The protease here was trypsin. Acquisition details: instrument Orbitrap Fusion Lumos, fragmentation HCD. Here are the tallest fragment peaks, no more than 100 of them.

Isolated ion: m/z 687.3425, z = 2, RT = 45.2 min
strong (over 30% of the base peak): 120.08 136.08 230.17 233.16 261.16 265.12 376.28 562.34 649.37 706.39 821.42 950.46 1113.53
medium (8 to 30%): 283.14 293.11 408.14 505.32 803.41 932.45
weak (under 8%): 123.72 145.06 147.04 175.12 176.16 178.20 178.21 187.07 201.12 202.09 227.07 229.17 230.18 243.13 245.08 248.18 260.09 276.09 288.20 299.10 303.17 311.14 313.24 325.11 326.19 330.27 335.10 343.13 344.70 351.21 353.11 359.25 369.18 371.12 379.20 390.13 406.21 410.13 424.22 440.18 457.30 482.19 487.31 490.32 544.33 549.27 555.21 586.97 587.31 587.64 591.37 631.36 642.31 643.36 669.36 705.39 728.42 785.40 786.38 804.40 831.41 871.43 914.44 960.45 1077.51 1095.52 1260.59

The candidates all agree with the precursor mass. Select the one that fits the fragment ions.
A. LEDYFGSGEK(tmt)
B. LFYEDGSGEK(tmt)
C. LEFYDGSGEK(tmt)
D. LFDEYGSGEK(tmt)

Answer: B (LFYEDGSGEK(tmt)). Totals of matched b and y ions: 7 for A, 11 for B, 8 for C and 8 for D.

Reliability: confident, 99%
Assigned peaks: y1 376.28, y2 505.32, y3 562.34, y4 649.37, y5 706.39, y6 821.42, y7 950.46, y8 1113.53, y9 1260.59, b2 261.16, b3 424.22, y1-NH3 359.25, y2-H2O 487.31, y3-H2O 544.33, y4-H2O 631.36, y5-H2O^2 344.70, y6-H2O 803.41, y6-NH3 804.40, y7-H2O 932.45, y8-H2O 1095.52, b3-H2O 406.21, a2 233.16, int(GS) 145.06, int(GE) 187.07, int(ED-H2O) 227.07, int(ED) 245.08, int(DGS) 260.09, int(YE-CO) 265.12, int(FY-CO) 283.14, int(YE) 293.11, int(FY) 311.14, int(YED-H2O) 390.13, int(YED) 408.14, int(FYE) 440.18, int(FYED) 555.21, Imm-F 120.08, Imm-Y 136.08, tag ion 230.17